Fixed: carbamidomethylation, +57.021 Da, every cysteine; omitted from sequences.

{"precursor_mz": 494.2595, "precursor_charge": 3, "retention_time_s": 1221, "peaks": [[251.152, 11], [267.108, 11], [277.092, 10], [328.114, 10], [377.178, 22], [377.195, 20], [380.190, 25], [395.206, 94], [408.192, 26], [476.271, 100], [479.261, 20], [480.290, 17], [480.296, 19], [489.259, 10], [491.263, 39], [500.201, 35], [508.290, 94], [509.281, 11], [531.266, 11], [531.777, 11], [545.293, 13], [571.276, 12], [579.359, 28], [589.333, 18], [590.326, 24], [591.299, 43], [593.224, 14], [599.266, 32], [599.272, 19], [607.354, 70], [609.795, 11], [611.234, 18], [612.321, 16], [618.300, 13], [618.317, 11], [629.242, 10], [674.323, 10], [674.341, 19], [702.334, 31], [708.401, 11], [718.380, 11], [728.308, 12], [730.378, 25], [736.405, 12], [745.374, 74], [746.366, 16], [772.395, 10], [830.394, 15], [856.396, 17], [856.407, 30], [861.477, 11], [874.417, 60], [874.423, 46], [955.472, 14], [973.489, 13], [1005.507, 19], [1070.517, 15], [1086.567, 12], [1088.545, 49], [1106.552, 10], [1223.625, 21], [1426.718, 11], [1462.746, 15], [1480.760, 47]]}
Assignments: y(4)+ = 476.27, y(6)+ +TN[-17.0265] = 674.34, y(7)+ +A = 745.37, y(8)+ +E = 874.42, y(9)+ +V = 973.49, y(10)+ +L = 1086.57, y(11)+ +H = 1223.63, y(11)++ = 612.32, b(3)+ +KEH = 395.21, b(4)+ +L = 508.29, b(5)+ +V = 607.35, b(6)+ +E = 736.41, b(9)+ +ATN[-17.0265] = 1005.51, b(10)+ +T = 1106.55, b(11)++ +E = 618.30, y(8)-H2O+ = 856.41, y(9)-H2O+ = 955.47, b(3)-H2O+ = 377.20, b(4)-NH3+ = 491.26, b(5)-NH3+ = 590.33, b(6)-H2O+ = 718.38, b(10)-H2O+ = 1088.55, b(11)-NH3++ = 609.80, a(4)+ = 480.30, int. HL = 251.15, int. EH = 267.11, int. N[-17.0265]TE = 328.11, int. EHLV = 479.26
Candidates, best first:
1. KEHLVEATN[-17.0265]TEVK (tentative, 60%)
Neutral mass: 1479.757 Da

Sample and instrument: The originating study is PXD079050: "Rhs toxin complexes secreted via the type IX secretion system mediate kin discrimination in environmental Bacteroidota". Sample: Chryseobacterium nematophagum. The sample: material: culture supernatant (secreted proteins); genotype: wild type; time: overnight culture; extract: TCA precipitation. The enzyme used for digestion was trypsin. The data come from timsTOF HT.